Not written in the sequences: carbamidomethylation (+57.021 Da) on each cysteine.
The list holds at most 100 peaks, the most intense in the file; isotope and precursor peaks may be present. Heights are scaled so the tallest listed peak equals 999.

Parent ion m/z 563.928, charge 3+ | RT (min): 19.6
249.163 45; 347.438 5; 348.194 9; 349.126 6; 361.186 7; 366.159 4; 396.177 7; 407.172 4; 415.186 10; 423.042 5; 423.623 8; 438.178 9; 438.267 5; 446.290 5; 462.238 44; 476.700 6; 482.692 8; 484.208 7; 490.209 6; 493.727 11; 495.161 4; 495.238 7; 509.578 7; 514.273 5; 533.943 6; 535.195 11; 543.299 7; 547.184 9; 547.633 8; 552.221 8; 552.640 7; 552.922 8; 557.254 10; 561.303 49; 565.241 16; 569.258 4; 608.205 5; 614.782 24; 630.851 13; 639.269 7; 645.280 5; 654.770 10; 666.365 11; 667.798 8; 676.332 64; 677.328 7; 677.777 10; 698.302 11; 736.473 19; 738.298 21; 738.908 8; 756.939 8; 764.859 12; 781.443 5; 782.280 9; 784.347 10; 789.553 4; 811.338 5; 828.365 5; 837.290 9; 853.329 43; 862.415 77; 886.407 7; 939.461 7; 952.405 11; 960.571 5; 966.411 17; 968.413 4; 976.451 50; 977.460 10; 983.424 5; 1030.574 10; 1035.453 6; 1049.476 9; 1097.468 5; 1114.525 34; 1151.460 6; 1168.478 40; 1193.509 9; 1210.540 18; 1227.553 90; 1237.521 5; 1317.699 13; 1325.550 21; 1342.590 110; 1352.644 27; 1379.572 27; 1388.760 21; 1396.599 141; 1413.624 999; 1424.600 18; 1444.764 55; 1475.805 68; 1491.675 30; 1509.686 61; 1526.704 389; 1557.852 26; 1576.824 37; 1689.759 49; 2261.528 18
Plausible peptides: {"YLADNHNWDVTDAR": 0.99}
Modified residues: none
Calculated mass: 1688.7543 Da
Bonds covered: 11 of 13
Measured neutral mass: 1688.762 Da
Order not shown by the fragments: D12-R14
Ion assignments: 249.16: a2 | 348.19: b3 | 361.19: y3 | 438.18: internal ADNH | 462.24: y4 | 509.58: y13+++ | 543.30: y5-H2O | 557.25: y9++ | 561.30: y5 | 614.78: b10++ | 676.33: y6 | 698.30: y12-H2O++ | 811.34: b7-NH3 | 828.37: b7 | 862.42: y7 | 976.45: y8 | 977.46: y8 isotope | 1210.54: b10-H2O | 1227.55: y10 | 1325.55: y11-NH3 | 1342.59: y11 | 1396.60: y12-NH3 | 1413.62: y12 | 1509.69: y13-NH3 | 1526.70: y13

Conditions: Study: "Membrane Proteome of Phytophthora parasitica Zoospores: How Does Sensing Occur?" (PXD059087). The sample was obtained from Phytophthora nicotianae. The protease here was trypsin. Run on timsTOF Pro.